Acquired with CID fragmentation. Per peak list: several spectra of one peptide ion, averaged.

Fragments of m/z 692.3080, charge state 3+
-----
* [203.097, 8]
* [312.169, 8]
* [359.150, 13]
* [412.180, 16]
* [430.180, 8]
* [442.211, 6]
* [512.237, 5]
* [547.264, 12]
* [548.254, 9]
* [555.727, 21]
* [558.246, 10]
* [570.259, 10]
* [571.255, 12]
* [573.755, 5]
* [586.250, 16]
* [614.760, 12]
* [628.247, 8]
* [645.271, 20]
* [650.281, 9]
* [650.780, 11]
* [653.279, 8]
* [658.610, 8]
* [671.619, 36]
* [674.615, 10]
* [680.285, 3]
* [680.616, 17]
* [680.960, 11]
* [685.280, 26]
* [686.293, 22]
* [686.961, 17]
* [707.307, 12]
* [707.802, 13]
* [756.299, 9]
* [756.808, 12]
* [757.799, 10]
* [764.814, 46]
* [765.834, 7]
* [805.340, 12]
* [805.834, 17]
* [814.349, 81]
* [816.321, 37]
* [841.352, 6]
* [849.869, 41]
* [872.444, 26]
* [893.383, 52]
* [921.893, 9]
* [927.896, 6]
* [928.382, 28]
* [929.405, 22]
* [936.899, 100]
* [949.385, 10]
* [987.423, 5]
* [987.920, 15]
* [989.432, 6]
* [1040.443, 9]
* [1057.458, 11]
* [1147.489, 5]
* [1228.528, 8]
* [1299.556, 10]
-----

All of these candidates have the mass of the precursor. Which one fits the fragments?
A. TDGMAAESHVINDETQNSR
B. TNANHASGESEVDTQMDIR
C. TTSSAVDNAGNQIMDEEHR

Which one? C, TTSSAVDNAGNQIMDEEHR. The number of matched b and y ions is 1 for A, 2 for B and 20 for C.

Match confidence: secure
Annotated peaks: 936.899 y17++, 814.349 y14++, 893.383 y16++, 764.814 y13++, 849.869 y15++, 816.321 y6, 928.382 y17-NH3++, 685.280 y5, 686.293 precursor-H2O+++, 929.405 y7, 805.834 y14-NH3++, 586.250 y9++, 707.802 y12++ isotope, 359.150 b4-H2O, 707.307 y12++, 805.340 y14-H2O++, 756.808 y13-NH3++ isotope, 547.264 b6, 614.760 y10++, 1057.458 y8, 650.780 y11++ isotope, 570.259 y4, 1299.556 y11, 756.299 y13-NH3++, 1040.443 y8-NH3, 650.281 y11++, 203.097 b2, 658.610 y18+++, 312.169 y2, 1228.528 y10, 430.180 b5-H2O, 927.896 y17-H2O++, 841.352 y15-NH3++, 987.423 y18++